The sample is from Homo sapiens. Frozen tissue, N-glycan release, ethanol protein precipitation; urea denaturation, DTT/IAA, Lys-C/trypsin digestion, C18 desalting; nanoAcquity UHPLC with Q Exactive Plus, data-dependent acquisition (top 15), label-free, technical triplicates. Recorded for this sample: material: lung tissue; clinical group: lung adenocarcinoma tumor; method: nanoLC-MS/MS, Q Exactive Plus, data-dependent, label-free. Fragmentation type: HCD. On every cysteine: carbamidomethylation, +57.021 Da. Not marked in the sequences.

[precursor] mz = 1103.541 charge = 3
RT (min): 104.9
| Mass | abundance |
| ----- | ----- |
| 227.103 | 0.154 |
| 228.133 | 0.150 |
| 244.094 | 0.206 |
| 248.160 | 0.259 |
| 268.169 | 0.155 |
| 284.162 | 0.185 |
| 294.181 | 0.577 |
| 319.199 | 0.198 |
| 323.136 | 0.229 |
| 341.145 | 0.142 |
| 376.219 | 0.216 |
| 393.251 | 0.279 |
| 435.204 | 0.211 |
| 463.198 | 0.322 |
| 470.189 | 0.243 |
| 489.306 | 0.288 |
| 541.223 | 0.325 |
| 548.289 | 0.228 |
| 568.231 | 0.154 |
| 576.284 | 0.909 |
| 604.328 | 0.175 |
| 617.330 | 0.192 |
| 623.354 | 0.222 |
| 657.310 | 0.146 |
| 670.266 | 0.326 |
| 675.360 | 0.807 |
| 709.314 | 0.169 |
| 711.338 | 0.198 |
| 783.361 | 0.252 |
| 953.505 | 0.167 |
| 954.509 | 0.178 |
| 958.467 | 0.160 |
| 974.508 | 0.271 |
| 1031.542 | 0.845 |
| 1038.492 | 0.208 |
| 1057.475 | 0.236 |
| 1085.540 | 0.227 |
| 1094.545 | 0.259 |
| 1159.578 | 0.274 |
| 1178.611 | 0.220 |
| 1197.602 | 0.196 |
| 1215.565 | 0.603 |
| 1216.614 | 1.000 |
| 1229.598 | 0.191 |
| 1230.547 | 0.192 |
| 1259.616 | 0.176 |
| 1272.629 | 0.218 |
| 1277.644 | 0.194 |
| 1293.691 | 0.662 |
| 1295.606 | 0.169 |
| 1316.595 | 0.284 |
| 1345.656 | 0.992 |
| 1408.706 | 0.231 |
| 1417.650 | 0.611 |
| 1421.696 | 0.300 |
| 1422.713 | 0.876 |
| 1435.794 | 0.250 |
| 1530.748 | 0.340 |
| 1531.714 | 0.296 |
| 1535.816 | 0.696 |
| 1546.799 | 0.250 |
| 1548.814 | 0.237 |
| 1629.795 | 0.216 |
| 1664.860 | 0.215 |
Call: ILSFSSLN[Deamidated]DSLNELQTTVEGQGADLADLGATK [65%] or ILSFSSLNDSLN[Deamidated]ELQTTVEGQGADLADLGATK [20%] or none of these [15%]
Source protein: EMILIN-1 (EMILIN1, Q9Y6C2); Residues: 651-682; Protein's organism: Homo sapiens; Neutral mass: 3307.601 Da
What each peak is, assuming the first: y13 at 1216.614; y14 at 1345.656; y11 at 1031.542; y7 at 675.360; b13 at 1421.696; y5 at 489.306; y12 at 1159.578; y10 at 974.508; y2 at 248.160; b11 at 1178.611; y17-NH3 at 1629.795; y4 at 376.219; internal GAD at 244.094; y3 at 319.199; b6-H2O at 617.330; y6 at 604.328